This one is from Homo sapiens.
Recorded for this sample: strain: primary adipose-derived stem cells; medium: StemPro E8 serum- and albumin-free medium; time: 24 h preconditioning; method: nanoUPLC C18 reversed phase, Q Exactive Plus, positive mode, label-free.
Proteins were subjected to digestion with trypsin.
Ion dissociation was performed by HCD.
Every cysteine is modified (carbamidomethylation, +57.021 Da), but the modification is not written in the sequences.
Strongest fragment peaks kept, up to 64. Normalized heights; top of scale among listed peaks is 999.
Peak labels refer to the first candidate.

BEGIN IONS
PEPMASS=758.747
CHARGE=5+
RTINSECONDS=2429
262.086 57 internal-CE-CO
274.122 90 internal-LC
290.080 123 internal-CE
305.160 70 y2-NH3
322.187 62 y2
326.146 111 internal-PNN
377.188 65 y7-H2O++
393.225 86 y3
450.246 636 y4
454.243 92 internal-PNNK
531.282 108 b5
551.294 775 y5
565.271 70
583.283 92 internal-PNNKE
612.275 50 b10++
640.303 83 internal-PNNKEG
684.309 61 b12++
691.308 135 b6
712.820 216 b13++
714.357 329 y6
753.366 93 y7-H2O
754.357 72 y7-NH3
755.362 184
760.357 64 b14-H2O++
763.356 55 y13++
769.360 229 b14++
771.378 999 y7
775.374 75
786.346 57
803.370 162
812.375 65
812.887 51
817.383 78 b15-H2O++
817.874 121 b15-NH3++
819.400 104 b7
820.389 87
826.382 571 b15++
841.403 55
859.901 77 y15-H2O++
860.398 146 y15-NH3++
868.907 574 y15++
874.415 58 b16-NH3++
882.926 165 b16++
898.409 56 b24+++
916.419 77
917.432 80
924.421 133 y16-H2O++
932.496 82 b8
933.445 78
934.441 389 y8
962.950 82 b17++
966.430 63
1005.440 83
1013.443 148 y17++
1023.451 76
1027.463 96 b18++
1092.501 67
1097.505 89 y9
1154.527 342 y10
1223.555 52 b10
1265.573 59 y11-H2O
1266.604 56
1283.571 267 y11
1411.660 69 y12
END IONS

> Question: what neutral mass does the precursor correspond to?
Computed: 3788.699 Da. Method: (m/z − 1.00728) × 5.

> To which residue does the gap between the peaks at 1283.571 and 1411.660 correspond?
Gap: 128.089 | Match: lysine (K) | Residue mass: 128.095

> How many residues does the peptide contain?
Residue count: 33.

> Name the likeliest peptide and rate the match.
{"KDSSLCKLCMGSGLNLCEPNNKEGYYGYTGAFR": "99%"}

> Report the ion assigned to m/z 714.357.
Peak m/z 714.357 -> y6: the last 6 residues (YTGAFR), charge 1+.

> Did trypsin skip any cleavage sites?
n = 3; after K1, K7 and K22.

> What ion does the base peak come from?
The signal at m/z 771.378 corresponds to y7, namely the last 7 residues (GYTGAFR), charge 1+.

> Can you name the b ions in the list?
b5, b6, b7, b8, b10, b12, b13, b14, b15, b16, b17, b18 and b24.